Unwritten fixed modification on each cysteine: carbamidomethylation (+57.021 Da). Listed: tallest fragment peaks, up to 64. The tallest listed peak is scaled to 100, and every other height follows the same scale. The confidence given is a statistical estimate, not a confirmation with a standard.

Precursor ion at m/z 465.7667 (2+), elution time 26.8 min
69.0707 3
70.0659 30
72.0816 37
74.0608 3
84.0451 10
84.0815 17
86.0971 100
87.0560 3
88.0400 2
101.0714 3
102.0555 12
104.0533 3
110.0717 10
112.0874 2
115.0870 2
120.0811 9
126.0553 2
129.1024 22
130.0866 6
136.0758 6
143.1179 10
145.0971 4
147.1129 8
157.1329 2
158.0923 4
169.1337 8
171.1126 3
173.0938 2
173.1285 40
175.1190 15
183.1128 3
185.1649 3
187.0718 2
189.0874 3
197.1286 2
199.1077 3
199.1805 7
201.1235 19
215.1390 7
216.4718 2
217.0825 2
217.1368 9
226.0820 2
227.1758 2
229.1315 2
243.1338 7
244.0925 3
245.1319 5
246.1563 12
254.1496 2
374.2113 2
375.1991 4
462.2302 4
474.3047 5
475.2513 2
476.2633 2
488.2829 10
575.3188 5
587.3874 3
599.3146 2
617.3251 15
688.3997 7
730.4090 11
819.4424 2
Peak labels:
- 175.1190: y1 +R
- 246.1563: y2 +A
- 375.1991: y3 +E
- 488.2829: y4 +I
- 617.3251: y5 +E
- 730.4090: y6 +I
- 201.1235: b2 +SL
- 158.0923: y1-NH3
- 229.1315: y2-NH3
- 599.3146: y5-H2O
- 183.1128: b2-H2O
- 173.1285: a2
- 199.1805: int(LI-CO)
- 215.1390: int(IE-CO)
- 227.1758: int(LI)
- 243.1338: int(IE)
- 84.0451: immonium E-H2O
- 86.0971: immonium L/I
- 102.0555: immonium E
- 112.0874: immonium R-NH3
Ranked matches:
* SLIEIEAR: 99%
Chemical formula: C40H71N11O14
Monoisotopic mass: 929.5182 Da
Mass error: +0.7 ppm
Explained intensity: 51%
Protein: Syntaxin (EmuJ_000749400, A0A068Y634)
Residues: 112-119

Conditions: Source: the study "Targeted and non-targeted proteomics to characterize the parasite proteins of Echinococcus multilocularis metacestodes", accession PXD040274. Material from Echinococcus multilocularis was analysed. Sample conditions: material: metacestode vesicle tissue; method: nanoLC C18, Q Exactive, data-dependent label-free. Protease: trypsin. Fragmentation method: HCD.